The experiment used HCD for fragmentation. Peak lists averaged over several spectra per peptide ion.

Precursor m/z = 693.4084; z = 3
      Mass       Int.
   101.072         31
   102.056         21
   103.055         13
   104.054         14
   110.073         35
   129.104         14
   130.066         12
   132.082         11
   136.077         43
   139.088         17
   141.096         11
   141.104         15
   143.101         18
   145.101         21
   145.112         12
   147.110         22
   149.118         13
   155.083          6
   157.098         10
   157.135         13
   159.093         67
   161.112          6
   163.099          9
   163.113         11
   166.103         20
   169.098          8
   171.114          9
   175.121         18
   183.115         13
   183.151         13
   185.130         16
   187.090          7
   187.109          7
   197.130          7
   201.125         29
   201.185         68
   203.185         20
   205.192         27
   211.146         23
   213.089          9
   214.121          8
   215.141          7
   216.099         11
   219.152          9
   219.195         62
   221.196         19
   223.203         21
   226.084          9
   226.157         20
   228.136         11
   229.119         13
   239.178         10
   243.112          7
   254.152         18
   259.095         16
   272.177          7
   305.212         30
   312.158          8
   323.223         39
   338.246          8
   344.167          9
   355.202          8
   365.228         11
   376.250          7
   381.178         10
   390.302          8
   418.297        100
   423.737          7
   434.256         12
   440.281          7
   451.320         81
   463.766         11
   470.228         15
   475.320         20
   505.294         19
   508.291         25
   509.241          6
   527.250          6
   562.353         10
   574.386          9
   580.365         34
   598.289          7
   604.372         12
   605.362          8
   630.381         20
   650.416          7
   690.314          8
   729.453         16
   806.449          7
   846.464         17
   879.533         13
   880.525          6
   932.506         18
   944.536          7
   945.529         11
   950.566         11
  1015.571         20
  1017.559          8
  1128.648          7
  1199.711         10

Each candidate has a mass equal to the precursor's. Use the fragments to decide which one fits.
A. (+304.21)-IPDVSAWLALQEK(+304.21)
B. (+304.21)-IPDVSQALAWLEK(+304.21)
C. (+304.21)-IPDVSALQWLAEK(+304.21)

(B)
Matches (b and y ions) = 6 for A, 13 for B and 8 for C.

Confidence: 99%
Identified fragments:
101.072 immonium Q
102.056 immonium E
159.093 immonium W
226.157 y1^2+
305.212 intact tag
312.158 int. PDV
390.302 a1
418.297 b1
440.281 y4^2+
451.320 y1
527.250 int. PDVSQ
562.353 y2-H2O
580.365 y2
598.289 int. PDVSQA
630.381 b3
729.453 b4
879.533 y4
880.525 y4 M+1
944.536 b6
950.566 y5
1015.571 b7
1128.648 b8
1199.711 b9